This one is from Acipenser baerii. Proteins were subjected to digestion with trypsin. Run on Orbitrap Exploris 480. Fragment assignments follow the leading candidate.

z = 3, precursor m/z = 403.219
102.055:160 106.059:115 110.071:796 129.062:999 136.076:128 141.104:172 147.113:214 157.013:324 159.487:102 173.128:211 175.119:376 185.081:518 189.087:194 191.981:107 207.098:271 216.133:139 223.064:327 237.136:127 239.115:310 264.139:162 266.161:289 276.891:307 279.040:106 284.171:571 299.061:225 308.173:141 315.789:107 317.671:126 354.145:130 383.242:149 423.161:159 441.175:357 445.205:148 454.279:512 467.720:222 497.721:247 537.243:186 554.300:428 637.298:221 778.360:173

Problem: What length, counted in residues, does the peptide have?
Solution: Residue count: 11.

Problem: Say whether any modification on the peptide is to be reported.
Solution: Modifications to report: none.

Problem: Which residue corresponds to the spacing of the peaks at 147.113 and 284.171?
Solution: With a residue mass of 137.059, histidine (H) matches the gap of 137.058.

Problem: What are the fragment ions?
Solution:
imm(H): 110.071
y(1): 147.113
b(2): 239.115
y(2)-H2O: 266.161
y(2): 284.171
int. AVH: 308.173
b(3): 354.145
y(3): 383.242
b(4)-H2O: 423.161
b(4): 441.175
y(4): 454.279
b(6)-H2O: 637.298

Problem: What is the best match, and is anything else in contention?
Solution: THDSITVAVHK, 99%

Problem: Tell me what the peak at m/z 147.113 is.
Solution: m/z 147.113 = y(1); the last residue (K), charge 1+.

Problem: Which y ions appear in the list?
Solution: y1, y2, y3 and y4.

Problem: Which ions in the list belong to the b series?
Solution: b2, b3 and b4.